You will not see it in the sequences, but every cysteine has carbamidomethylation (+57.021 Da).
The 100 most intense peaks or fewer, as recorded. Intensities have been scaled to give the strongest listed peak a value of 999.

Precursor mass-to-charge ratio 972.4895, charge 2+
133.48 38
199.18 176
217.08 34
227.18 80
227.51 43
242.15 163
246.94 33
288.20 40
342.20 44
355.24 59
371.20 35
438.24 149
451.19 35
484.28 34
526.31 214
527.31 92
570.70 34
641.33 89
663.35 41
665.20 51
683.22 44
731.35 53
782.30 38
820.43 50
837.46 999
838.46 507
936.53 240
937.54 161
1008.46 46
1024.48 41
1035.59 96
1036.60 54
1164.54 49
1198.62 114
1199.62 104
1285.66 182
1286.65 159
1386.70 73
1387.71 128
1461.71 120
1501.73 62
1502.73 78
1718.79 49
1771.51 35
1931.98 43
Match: LLDTDTSM(diox)VVPVDTHIR
Conf.: 0.90
Modified residues: dioxidation on M8; Theoretical neutral mass: 1942.9670 Da; Error: -1.3 ppm; Bonds covered: 12 of 16; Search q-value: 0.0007; Source protein: Cytochrome c oxidase subunit 2 (COX2, P00410); Taxon: Saccharomyces cerevisiae; Neutral mass: 1942.964 Da
Fragment annotation:
* 288.20 = y2
* 526.31 = y4
* 641.33 = y5
* 837.46 = y7
* 936.53 = y8
* 1035.59 = y9
* 1198.62 = y10
* 1285.66 = y11
* 1386.70 = y12
* 1501.73 = y13
* 227.18 = b2
* 342.20 = b3
* 1008.46 = b9
* 820.43 = y7-NH3
* 199.18 = a2
* 217.08 = int. DT
* 663.35 = int. PVDTHI
* 527.31 = y4 13C
* 838.46 = y7 13C
* 1036.60 = y9 13C
* 1199.62 = y10 13C
* 1502.73 = y13 13C

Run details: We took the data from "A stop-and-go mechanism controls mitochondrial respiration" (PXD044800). This sample is of Saccharomyces cerevisiae origin. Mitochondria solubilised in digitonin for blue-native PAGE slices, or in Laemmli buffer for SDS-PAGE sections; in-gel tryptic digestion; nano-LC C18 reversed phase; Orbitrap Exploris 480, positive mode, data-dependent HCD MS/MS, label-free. Experimental condition: material: mitochondria. Cleavage enzyme: trypsin. Spectra were acquired on Orbitrap Exploris 480.